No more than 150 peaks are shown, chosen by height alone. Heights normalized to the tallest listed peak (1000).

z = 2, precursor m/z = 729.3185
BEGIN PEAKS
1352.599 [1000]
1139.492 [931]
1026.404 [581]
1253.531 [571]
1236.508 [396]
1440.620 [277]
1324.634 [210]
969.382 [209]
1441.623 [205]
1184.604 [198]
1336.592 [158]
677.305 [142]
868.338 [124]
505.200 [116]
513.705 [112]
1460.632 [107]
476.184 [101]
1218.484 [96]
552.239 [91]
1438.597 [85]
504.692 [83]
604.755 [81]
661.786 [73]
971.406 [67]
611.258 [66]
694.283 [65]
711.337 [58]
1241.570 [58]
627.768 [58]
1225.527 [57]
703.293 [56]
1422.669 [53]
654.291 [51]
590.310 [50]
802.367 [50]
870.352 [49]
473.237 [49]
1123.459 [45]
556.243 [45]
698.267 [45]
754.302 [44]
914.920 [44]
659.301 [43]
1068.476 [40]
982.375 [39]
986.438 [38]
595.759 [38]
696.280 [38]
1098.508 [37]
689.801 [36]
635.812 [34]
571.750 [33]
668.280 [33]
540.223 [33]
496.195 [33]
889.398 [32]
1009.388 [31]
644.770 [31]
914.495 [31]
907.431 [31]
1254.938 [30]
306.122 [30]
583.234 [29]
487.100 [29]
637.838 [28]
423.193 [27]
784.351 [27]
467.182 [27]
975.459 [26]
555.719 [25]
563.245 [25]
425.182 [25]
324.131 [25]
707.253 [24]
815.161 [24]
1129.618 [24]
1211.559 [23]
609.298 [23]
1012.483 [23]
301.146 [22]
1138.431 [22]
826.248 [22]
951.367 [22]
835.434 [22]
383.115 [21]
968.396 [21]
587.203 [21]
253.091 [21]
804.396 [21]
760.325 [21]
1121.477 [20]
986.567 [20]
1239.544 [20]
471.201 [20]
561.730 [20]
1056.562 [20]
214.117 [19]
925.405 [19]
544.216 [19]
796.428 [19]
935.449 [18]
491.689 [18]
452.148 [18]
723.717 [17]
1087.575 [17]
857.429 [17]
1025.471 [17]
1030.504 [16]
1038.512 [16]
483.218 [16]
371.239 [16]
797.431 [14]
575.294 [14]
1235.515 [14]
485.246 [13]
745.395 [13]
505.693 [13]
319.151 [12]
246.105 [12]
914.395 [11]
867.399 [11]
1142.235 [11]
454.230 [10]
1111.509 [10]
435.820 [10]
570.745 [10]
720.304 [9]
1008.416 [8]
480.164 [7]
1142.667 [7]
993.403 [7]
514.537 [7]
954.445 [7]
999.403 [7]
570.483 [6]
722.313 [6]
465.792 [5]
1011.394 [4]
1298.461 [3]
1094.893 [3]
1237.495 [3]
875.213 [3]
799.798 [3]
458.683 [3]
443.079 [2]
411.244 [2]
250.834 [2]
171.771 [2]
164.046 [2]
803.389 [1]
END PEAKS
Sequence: DAHVESDNTGLNVS (99%)
Modified residues: none
Molecular formula: C58H92N18O26
Calculated monoisotopic mass: 1456.6430 Da
Error: -14.1 ppm
Explained intensity: 51%
Bonds covered: 10 of 13
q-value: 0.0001
Observed mass: 1456.622 Da
Peptide ends: one end was not made by the enzyme
Residues whose order the peaks leave open: D1-H3, S6-D7
Assignments: int NV (214.12) | y3-H2O (301.15) | b3-H2O (306.12) | b3 (324.13) | b4 (423.19) | b9-H2O++ (476.18) | b10-NH3++ (505.20) | b10++ (513.71) | b5 (552.24) | b11-NH3++ (561.73) | y6 (590.31) | b13-NH3++ (668.28) | b7 (754.30) | b8 (868.34) | y9-NH3 (889.40) | b9-H2O (951.37) | b9 (969.38) | b10-NH3 (1009.39) | b10 (1026.40) | b11-H2O (1121.48) | b11 (1139.49) | b12-H2O (1235.52) | b12-NH3 (1236.51) | b12 (1253.53) | b13 (1352.60)

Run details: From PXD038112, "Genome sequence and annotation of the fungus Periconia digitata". Biological source: Periconia digitata. The sample: strain: Y3 (CNCM I-4278); material: mycelium. Enzyme: trypsin. Acquisition instrument: timsTOF Pro.